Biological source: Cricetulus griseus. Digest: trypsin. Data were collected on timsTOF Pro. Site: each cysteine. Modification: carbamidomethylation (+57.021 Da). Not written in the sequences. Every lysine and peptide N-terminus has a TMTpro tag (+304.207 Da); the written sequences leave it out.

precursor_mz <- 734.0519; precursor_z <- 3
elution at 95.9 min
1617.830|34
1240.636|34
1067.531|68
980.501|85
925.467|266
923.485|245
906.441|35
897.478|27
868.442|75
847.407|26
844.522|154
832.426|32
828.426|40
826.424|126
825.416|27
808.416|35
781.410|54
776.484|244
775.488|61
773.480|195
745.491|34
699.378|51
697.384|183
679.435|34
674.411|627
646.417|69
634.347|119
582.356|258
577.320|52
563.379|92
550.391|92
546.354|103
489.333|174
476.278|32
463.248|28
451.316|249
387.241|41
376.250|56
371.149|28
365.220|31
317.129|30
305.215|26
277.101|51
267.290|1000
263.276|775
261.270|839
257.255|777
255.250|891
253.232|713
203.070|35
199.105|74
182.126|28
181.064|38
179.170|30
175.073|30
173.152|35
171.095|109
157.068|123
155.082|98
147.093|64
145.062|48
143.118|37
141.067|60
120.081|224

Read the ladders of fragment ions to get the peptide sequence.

Neutral mass 2199.134 Da (precursor m/z 734.0519, 3+).

With water plus a proton (19.018) as the starting point, the y ladder from the C-terminus reads:
y1 451.316: +432.298 = K(+304.21)
y2 582.356: +131.040 = M
y3 697.384: +115.028 = D
y4 826.424: +129.040 = E
y5 923.485: +97.061 = P
y6 980.501: +57.016 = G
y7 1067.531: +87.030 = S
Step from the final y ion to the whole peptide (MH+): 1132.61 = a gap of unknown composition

b series | from N-terminus | start H+ (1.007):
b1 376.250: +375.243 = A with the terminal +304.21
b2 489.333: +113.083 = L/I
b3 546.354: +57.021 = G
b4 674.411: +128.057 = Q
b5 773.480: +99.069 = V
b6 844.522: +71.042 = A

From b 844.522, y 1067.531 and the neutral mass: 289.10 = a gap of unknown composition

These singly charged ions give only part of the sequence: ALGQVA{289.10}SGPEDMK. I and L are not distinguished.

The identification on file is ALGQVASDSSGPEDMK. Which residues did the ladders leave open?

SDS accounts for the 289.10 gap (calc. 289.091).
The peptide's calculated mass is 2199.134 Da.

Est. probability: 0.99
Peak assignments:
y1 +K: 451.316
y2 +M: 582.356
y3 +D: 697.384
y4 +E: 826.424
y5 +P: 923.485
y6 +G: 980.501
y7 +S: 1067.531
b1 +A: 376.250
b2 +L: 489.333
b3 +G: 546.354
b4 +Q: 674.411
b5 +V: 773.480
b6 +A: 844.522
y4-H2O: 808.416
y14-H2O++: 847.407
a4: 646.417
whole tag: 305.215